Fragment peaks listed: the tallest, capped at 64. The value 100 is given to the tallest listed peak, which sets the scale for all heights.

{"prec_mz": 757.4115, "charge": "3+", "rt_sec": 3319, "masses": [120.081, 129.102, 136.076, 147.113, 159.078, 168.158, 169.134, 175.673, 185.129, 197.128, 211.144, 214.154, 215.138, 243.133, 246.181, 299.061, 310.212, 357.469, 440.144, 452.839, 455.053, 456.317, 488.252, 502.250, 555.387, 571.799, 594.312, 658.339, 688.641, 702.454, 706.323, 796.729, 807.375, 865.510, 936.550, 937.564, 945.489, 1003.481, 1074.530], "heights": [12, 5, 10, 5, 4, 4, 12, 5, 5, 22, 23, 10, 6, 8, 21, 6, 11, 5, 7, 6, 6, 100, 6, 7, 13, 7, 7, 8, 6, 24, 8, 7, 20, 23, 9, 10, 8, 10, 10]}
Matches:
  QISQEHTPVALEAYFVPLVK with an M+1 precursor | 80%
  Q[Deamidated]ISQEHTPVALEAYFVPLVK | 5%
Observed mass: 2269.213 Da (M+1 peak)
Annotated peaks (first sequence): 120.081 = F immonium; 129.102 = y1-H2O; 136.076 = Y immonium; 147.113 = y1; 169.134 = internal-PV-CO; 185.129 = internal-AL; 197.128 = internal-PV; 211.144 = internal-PL; 214.154 = a2; 215.138 = internal-LE-CO; 243.133 = internal-LE; 246.181 = y2; 310.212 = internal-VPL; 456.317 = y4; 502.250 = b9-NH3^2+; 555.387 = y5; 594.312 = b11-NH3^2+; 658.339 = b12-H2O^2+; 702.454 = y6; 706.323 = b6-NH3; 865.510 = y7; 936.550 = y8; 1003.481 = b9-NH3; 1074.530 = b10-NH3

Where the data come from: The sample originates from Homo sapiens. The proteins underwent trypsin digestion. Ion dissociation was performed by HCD.